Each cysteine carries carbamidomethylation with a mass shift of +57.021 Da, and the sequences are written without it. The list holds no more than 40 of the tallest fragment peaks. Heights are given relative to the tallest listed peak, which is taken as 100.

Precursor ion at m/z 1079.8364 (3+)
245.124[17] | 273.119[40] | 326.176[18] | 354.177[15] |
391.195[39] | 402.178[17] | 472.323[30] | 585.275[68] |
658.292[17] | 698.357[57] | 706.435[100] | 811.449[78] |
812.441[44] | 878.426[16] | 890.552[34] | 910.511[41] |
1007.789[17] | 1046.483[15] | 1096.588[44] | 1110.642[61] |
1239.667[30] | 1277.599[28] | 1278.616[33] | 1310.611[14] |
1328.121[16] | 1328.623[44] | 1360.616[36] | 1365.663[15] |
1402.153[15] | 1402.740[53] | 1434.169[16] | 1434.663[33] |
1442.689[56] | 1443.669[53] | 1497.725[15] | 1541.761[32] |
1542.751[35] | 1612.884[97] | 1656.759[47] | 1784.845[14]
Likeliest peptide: VGSGAFTGDNSAEM[Oxidation]IKDVGCEWVILGHSER
ID confidence: 90%
Not ruled out: -
Chemical formula: C137H213N39O48S2
Calculated mass: 3236.4867 Da
Precursor mass error: +0.2 ppm
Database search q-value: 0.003
Taxon: Dreissena polymorpha
Order not shown by the fragments: V1-I15, G19-E21, G26-H27, S28-R30
Assigned peaks: 273.119 = int. NSA, 354.177 = b5-18, 391.195 = y3, 585.275 = y5, 698.357 = y6, 811.449 = y7, 910.511 = y8, 1096.588 = y9, 1442.689 = y12, 1541.761 = y13, 1542.751 = y13 13C, 1656.759 = y14, 1784.845 = y15

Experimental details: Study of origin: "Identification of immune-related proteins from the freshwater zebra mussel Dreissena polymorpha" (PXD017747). The biological material was derived from Dreissena polymorpha. Digestion protease: trypsin. Acquisition was done on Q Exactive HF.